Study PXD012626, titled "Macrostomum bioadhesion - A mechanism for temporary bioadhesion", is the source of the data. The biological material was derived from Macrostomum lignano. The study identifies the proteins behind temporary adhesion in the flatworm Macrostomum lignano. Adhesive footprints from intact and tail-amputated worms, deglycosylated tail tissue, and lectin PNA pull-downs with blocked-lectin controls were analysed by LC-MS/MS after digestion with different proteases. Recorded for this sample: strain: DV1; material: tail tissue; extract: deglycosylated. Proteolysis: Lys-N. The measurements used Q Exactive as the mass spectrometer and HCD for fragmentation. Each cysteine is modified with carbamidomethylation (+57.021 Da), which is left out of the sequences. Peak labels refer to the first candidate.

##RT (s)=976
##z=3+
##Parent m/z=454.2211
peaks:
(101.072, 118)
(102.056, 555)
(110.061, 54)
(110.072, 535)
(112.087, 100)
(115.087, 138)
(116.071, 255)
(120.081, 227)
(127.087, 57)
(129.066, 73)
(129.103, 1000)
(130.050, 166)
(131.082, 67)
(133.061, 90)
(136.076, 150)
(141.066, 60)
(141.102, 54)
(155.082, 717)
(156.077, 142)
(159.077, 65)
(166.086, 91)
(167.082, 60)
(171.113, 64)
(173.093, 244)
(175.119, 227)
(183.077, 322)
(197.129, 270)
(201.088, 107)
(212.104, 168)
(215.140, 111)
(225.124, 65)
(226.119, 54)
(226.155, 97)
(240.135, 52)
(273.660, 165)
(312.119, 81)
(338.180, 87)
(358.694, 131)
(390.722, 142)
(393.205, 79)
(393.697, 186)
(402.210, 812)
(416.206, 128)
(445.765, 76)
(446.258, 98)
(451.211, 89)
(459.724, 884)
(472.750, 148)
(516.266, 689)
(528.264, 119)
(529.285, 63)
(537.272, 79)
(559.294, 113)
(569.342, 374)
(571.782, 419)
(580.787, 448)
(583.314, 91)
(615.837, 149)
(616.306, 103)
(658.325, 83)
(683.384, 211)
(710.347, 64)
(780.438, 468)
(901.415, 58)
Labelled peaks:
Imm-Q	101.072
a1	102.056
Imm-R-NH3	112.087
a2	173.093
b2-H2O	183.077
b2	201.088
y4^2	273.660
b3-H2O	312.119
y5^2	338.180
y6-H2O^2	393.205
y6-NH3^2	393.697
y6^2	402.210
y7-NH3^2	451.211
y7^2	459.724
y8^2	516.266
y4-NH3	529.285
y9-H2O^2	571.782
y9^2	580.787
y10^2	616.306
y5-NH3	658.325
y7-NH3	901.415
Putative IDs:
  EAELDQEQRRS	99%
Mods: none | Theoretical neutral mass: 1359.6379 Da | Share of listed intensity explained: 43% | Cleavages seen: 7 of 10 | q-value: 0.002 | Precursor neutral mass: 1359.641 Da | Peptide ends: one end was not made by the enzyme | Residues whose order the peaks leave open: Q8-S11